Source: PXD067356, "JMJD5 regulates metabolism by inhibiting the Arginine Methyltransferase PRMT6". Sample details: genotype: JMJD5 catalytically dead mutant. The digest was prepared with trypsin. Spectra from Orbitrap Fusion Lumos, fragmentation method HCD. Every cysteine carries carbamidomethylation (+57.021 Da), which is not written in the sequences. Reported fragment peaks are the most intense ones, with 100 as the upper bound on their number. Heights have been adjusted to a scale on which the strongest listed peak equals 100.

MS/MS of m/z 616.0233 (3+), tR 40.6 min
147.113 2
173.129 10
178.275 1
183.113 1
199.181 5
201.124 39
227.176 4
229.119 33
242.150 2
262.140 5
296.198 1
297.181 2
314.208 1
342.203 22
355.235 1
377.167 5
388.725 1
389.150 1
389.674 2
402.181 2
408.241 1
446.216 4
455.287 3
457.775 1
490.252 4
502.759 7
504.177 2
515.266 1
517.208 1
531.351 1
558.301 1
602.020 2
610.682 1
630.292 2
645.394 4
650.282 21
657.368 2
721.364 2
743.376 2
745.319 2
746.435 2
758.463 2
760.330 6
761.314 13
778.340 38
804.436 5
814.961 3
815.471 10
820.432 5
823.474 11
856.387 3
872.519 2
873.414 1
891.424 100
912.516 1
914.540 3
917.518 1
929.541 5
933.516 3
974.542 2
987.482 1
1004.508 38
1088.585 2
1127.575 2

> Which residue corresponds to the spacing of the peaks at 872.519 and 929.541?
A difference of 57.022 is observed; it matches glycine (G), residue mass 57.021.

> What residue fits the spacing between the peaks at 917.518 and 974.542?
Peak-to-peak difference 57.024; matches glycine (G), residue mass 57.021.

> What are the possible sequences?
SINSRVFIGNLNTALVK
Estimated confidence: fairly high, 90%
Other possibilities: SINSRVFIGNLNTAIVK, very low, 10%

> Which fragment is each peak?
147.113 = y1, 173.129 = a2, 183.113 = b2-H2O, 201.124 = b2, 531.351 = y5, 558.301 = b5, 645.394 = y6, 657.368 = b6, 804.436 = b7, 814.961 = y15-NH3 2+, 823.474 = y15 2+, 872.519 = y8, 912.516 = y9-NH3, 917.518 = b8, 929.541 = y9, 974.542 = b9, 1088.585 = b10

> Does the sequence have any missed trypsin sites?
Count: 1. Location: after R5.

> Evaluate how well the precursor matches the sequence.
We calculate m/z 616.0230, so the error is +0.5 ppm.

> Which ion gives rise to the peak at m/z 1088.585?
m/z 1088.585, ion b10, the first 10 residues (SINSRVFIGN), charge 1+.

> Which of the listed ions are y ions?
y1, y5, y6, y8, y9 and y15.